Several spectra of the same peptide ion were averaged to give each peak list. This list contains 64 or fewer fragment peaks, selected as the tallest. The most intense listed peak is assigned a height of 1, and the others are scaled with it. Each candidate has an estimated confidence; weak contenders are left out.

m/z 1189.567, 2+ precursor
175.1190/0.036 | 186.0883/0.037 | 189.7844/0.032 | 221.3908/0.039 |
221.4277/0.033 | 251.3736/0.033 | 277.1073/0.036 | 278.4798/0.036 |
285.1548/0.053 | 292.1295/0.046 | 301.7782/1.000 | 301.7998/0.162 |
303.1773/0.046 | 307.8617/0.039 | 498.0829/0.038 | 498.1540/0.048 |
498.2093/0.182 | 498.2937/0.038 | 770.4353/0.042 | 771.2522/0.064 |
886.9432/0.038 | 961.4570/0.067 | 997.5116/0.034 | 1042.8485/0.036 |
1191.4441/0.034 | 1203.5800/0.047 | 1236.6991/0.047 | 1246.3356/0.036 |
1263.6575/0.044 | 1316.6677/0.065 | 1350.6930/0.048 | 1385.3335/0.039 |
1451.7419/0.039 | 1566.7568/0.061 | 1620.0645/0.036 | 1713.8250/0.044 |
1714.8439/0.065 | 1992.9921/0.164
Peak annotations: y1 (175.12) | y2 (303.18) | y10 (1263.66) | y11 (1350.69) | y12 (1451.74) | y13 (1566.76) | y14 (1713.83) | b2 (186.09) | b3 (285.15) | y14+i (1714.84)
Candidate: NAVENHFDTSYELEALLEQR
Estimated confidence: 0.90
Calculated monoisotopic mass: 2377.1186 Da
Order taken from the database: N1-A2, E4-H6, Y11-E18

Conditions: Organism: Escherichia coli. The spectra were recorded with HCD fragmentation.